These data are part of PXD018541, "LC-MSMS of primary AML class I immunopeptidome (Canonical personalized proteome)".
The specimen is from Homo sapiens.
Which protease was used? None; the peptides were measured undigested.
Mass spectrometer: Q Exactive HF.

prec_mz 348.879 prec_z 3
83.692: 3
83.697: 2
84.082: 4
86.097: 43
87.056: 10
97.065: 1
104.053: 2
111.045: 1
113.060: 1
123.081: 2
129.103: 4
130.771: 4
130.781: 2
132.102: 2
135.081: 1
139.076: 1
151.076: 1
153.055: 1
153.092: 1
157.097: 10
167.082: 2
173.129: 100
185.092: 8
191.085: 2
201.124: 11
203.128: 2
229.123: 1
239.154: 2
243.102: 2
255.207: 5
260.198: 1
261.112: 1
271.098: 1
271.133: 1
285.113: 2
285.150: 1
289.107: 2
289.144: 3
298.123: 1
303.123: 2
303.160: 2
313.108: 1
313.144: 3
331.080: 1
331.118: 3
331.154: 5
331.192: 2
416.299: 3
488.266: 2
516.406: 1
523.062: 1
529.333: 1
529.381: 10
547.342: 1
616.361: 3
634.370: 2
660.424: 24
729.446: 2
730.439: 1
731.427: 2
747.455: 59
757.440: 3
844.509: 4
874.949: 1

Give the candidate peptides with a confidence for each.
1. SLPSMIRKI: almost certain

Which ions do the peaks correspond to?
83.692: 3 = none
83.697: 2 = none
84.082: 4 = imm(K-NH3)
86.097: 43 = imm(L/I)
87.056: 10 = none
97.065: 1 = none
104.053: 2 = imm(M)
111.045: 1 = none
113.060: 1 = none
123.081: 2 = none
129.103: 4 = none
130.771: 4 = none
130.781: 2 = none
132.102: 2 = y1
135.081: 1 = none
139.076: 1 = none
151.076: 1 = none
153.055: 1 = none
153.092: 1 = none
157.097: 10 = internal PS-CO
167.082: 2 = internal PS-H2O
173.129: 100 = a2
185.092: 8 = internal PS
191.085: 2 = none
201.124: 11 = b2
203.128: 2 = none
229.123: 1 = none
239.154: 2 = none
243.102: 2 = none
255.207: 5 = none
260.198: 1 = y2
261.112: 1 = none
271.098: 1 = none
271.133: 1 = none
285.113: 2 = none
285.150: 1 = none
289.107: 2 = none
289.144: 3 = none
298.123: 1 = none
303.123: 2 = none
303.160: 2 = none
313.108: 1 = none
313.144: 3 = none
331.080: 1 = none
331.118: 3 = none
331.154: 5 = none
331.192: 2 = none
416.299: 3 = y3
488.266: 2 = internal SMIR
516.406: 1 = none
523.062: 1 = none
529.333: 1 = internal MIRK
529.381: 10 = y4
547.342: 1 = none
616.361: 3 = none
634.370: 2 = none
660.424: 24 = y5
729.446: 2 = y6-H2O
730.439: 1 = none
731.427: 2 = none
747.455: 59 = y6
757.440: 3 = none
844.509: 4 = y7
874.949: 1 = none

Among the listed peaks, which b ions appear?
b2.

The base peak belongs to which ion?
m/z: 173.129 | Ion: a2 | Description: the first 2 residues (SL), charge 1+, minus CO